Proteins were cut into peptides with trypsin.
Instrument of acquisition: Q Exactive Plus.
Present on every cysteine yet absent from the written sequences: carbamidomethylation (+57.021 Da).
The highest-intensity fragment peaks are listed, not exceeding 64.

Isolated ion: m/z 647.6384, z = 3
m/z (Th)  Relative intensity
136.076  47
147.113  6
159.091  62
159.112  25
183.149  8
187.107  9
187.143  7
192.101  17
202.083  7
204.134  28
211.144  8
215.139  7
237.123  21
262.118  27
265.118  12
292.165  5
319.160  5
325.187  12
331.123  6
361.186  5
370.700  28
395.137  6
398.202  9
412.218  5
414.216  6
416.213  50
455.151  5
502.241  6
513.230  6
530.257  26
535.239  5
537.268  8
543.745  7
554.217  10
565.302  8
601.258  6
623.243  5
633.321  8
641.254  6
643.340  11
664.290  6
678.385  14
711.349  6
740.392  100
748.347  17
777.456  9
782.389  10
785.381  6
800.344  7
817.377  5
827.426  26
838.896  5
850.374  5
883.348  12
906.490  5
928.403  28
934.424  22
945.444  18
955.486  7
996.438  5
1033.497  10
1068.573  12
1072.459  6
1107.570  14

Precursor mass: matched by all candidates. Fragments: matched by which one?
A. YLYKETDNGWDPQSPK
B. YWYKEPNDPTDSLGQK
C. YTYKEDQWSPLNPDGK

C; YTYKEDQWSPLNPDGK.

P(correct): 99%
Marked peaks: 136.076: imm(Y); 147.113: y1; 159.091: imm(W); 183.149: int(PL-CO); 187.107: y2-NH3; 204.134: y2; 211.144: int(PL); 237.123: a2; 265.118: b2; 292.165: int(YK); 319.160: y3; 325.187: int(PLN); 370.700: y7²⁺; 398.202: y4-H2O; 412.218: int(SPLN); 414.216: y8²⁺; 416.213: y4; 513.230: y5-NH3; 530.257: y5; 537.268: int(PLNPD); 601.258: b9²⁺; 643.340: y6; 740.392: y7; 800.344: b6; 827.426: y8; 838.896: y14²⁺; 928.403: b7
Likely also present: FNVWDTAGQEK/2 at m/z 647.81, with 262.118: b2; 361.186: b3; 633.321: y6; 748.347: y7; 934.424: y8; 1033.497: y9